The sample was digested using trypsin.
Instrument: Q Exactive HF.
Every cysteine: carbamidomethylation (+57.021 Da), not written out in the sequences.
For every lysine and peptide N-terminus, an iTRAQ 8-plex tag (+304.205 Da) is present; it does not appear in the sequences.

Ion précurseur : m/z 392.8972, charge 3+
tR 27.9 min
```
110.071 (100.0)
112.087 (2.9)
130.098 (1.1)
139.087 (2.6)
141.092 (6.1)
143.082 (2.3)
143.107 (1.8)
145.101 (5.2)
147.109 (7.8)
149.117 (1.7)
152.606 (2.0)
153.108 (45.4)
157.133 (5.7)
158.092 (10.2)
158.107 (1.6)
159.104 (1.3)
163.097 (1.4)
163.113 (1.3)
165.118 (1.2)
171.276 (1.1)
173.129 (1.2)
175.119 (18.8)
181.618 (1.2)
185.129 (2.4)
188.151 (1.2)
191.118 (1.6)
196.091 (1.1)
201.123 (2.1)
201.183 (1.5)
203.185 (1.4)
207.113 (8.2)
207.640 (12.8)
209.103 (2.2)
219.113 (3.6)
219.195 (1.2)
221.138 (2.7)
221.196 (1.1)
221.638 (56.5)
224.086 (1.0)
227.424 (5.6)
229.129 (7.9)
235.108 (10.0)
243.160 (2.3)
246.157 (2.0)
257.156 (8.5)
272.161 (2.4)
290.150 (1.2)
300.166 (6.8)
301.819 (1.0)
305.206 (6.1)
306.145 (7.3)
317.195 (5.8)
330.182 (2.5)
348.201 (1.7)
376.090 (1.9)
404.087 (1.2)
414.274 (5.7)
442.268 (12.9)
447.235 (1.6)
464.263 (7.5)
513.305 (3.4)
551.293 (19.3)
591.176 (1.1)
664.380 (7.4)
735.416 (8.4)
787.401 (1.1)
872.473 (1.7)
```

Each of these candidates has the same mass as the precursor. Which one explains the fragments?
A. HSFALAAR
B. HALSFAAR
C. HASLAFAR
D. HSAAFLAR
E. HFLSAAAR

Candidate B, HALSFAAR.

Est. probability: 99%
Ion assignments: imm(H) 110.071, imm(R-NH3) 112.087, internal AA 143.082, internal AL-CO 157.133, y1-NH3 158.092, internal LS-CO 173.129, y1 175.119, internal AL 185.129, internal FA-CO 191.118, internal LS 201.123, internal SF-CO 207.113, internal FA 219.113, b1 2+ 221.638, y2-NH3 229.129, internal SF 235.108, y2 246.157, b2 2+ 257.156, internal ALS 272.161, internal FAA 290.150, y3-NH3 300.166, internal SFA 306.145, y3 317.195, a1 414.274, b1 442.268, y4-NH3 447.235, y4 464.263, b2 513.305, y5 551.293, y6 664.380, y7 735.416